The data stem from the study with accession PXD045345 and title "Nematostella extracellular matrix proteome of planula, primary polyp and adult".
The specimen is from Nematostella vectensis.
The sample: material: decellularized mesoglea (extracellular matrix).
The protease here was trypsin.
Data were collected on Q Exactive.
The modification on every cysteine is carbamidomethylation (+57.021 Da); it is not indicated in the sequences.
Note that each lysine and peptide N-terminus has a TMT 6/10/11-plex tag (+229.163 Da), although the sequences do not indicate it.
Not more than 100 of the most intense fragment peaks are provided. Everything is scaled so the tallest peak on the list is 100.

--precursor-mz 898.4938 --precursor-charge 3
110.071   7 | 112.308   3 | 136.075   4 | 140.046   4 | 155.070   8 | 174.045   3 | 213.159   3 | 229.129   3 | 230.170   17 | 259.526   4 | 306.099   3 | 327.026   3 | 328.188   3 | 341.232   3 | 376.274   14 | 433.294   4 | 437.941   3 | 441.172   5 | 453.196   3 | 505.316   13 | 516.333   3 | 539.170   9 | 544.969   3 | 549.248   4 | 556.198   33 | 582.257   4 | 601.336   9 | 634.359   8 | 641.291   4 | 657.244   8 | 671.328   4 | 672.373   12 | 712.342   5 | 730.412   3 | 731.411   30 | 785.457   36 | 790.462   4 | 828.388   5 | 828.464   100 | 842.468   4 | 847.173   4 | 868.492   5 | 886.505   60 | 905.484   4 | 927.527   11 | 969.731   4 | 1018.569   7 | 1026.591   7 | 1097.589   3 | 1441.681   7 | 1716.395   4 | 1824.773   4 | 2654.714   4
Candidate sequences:
  ELEAITPNNDDIIVVPPEEK, very strong
Modifications: only the fixed ones
Calculated mass: 2692.4577 Da
Mass error: +0.7 ppm
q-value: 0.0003
Source protein: VWFA domain-containing protein (NEMVEDRAFT_v1g207953, A7S7E3)
Taxon: Nematostella vectensis
Measured neutral mass: 2692.460 Da
Residues the ladder does not order: E1-E3, P7-N8, N9-D11
Fragment matches:
- 376.27: y1
- 505.32: y2
- 634.36: y3
- 731.41: y4
- 828.46: y5
- 927.53: y6
- 1026.59: y7
- 601.34: b3
- 672.37: b4
- 785.46: b5
- 886.51: b6
- 1097.59: b8
- 1441.68: b11
- 868.49: b6-18
- 213.16: int IV
- 441.17: int PNND
- 453.20: int PPEE
- 556.20: int PNNDD
- 230.17: whole tag